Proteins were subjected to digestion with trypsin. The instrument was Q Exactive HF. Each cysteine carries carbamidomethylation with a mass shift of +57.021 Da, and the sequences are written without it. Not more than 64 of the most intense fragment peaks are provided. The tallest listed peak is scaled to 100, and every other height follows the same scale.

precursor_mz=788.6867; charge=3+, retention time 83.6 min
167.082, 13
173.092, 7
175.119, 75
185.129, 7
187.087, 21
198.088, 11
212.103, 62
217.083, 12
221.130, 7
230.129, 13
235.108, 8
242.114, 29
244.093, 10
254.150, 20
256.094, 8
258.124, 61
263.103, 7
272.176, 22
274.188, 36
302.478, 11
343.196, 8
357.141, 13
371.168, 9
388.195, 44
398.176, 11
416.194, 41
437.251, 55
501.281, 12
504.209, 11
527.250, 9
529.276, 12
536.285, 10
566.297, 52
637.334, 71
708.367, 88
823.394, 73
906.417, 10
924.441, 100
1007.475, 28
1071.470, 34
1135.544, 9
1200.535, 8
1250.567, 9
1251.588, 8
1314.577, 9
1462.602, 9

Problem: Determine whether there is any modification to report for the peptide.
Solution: Yes, this peptide has oxidation on M13.

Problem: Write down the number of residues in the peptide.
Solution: The peptide is 21 residues long.

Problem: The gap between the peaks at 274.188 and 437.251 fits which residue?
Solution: Difference 163.063, in line with tyrosine (Y) (residue mass 163.063).

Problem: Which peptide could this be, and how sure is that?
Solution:
  GTAWLDTGTFDQM[Oxidation]TDAAEYVR: 0.99

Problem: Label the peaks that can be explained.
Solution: TA internal = 173.092, y1 = 175.119, b3-H2O = 212.103, DT internal = 217.083, AW-CO internal = 230.129, FD-CO internal = 235.108, DQ internal = 244.093, AW internal = 258.124, FD internal = 263.103, y2 = 274.188, b4 = 416.194, y3 = 437.251, a5 = 501.281, b5 = 529.276, y4 = 566.297, y5 = 637.334, y6 = 708.367, y7 = 823.394, y8 = 924.441, y9-CH4SO = 1007.475, y9 = 1071.470, y10-CH4SO = 1135.544, y11-CH4SO = 1250.567, y11 = 1314.577

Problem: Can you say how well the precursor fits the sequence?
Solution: Theory gives m/z 788.6865; the error is then +0.3 ppm.